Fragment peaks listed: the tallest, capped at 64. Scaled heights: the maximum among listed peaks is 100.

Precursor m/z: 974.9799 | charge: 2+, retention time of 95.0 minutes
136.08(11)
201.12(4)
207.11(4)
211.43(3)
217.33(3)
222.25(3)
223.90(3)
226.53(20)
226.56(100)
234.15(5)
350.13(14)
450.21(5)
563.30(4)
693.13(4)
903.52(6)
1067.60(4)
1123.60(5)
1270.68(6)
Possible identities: {"YADLSEFGYGVAILSESK": 0.90}
Elemental formula: C89H133N19O30 | Share of listed intensity explained: 30% | Cleavages seen: 7 of 17
Explained peaks:
234.15  y2
450.21  y4
563.30  y5
903.52  y9
1123.60  y11
1270.68  y12
350.13  b3
207.11  a2
136.08  Imm-Y

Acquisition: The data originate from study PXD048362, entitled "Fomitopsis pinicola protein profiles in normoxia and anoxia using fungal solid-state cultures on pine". The sample originates from Fomitopsis pinicola. Proteins were cut into peptides with trypsin. Tandem mass spectra were obtained on Orbitrap Exploris 480.